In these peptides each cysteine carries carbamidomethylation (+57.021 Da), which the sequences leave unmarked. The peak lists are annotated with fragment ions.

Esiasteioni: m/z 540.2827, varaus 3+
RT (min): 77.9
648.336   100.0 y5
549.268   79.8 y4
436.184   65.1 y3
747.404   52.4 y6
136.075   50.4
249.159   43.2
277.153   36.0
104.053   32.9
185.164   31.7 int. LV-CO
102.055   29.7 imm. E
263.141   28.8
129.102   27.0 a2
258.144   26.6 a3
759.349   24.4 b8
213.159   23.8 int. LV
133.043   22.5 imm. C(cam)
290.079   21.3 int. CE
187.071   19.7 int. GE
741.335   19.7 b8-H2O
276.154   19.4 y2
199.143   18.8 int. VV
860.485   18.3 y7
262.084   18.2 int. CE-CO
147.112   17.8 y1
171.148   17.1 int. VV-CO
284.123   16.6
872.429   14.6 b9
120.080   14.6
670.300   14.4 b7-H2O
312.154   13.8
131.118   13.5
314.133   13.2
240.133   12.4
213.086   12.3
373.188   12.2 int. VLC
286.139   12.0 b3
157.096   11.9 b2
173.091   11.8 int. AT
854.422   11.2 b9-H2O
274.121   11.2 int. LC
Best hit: VGEATETALVVLCEK - 99%
PTMs: only the fixed ones
Protein's organism: Brugia malayi
Precursor neutral mass: 1617.826 Da

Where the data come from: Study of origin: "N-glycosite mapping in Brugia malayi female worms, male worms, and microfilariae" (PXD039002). organism=Brugia malayi. Sample details: material: whole worms; time: adult female; treatment: PNGase F deglycosylation in 18O water; extract: total tryptic peptides (no enrichment). Protein digestion was performed with trypsin. Acquisition: HCD on Q Exactive.